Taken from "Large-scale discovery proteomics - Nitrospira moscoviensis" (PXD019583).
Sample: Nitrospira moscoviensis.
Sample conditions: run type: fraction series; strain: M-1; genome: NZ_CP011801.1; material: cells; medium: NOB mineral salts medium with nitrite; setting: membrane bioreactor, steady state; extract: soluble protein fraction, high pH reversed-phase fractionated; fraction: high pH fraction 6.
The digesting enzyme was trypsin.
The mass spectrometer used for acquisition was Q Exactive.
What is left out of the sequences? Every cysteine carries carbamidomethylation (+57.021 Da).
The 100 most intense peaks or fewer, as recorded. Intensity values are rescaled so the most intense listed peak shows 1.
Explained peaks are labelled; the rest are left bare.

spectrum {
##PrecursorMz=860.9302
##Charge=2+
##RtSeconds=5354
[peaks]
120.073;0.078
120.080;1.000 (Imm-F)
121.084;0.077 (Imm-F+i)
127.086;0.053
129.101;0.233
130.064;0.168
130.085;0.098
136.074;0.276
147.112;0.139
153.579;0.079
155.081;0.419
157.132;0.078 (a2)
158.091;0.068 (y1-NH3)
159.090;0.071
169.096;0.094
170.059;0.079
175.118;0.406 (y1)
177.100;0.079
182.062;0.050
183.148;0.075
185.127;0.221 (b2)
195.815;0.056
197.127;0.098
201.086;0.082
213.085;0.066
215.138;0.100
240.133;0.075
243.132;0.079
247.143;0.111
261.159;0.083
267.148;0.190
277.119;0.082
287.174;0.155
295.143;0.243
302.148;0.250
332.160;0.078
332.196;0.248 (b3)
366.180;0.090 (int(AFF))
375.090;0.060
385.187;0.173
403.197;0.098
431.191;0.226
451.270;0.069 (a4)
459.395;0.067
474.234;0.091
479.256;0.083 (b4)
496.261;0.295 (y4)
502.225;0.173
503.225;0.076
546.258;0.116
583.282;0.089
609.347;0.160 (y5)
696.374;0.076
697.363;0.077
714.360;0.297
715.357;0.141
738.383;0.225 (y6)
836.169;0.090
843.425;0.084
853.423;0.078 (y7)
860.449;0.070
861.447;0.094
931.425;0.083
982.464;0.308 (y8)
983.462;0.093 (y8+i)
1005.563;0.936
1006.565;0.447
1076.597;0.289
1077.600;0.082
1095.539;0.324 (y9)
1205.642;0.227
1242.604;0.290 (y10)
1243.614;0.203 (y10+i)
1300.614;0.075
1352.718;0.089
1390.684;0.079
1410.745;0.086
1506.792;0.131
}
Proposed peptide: LAFFFIEDELPSHR
Confidence in the match: very likely
Molecular formula: C82H117N19O22
Precursor error: -9.4 ppm
Matched intensity: 34%
Backbone bonds with an ion: 10 of 13
Measured neutral mass: 1719.846 Da
Residues whose order the peaks leave open: L1-A2, P11-H13
Probably mixed in: LTPGFEAPVLLAYSSR, 2+, precursor 860.97. Ions: b2 = 215.14, y5 = 583.28, y9 = 1005.56, y11 = 1205.64, y12 = 1352.72, y14 = 1506.79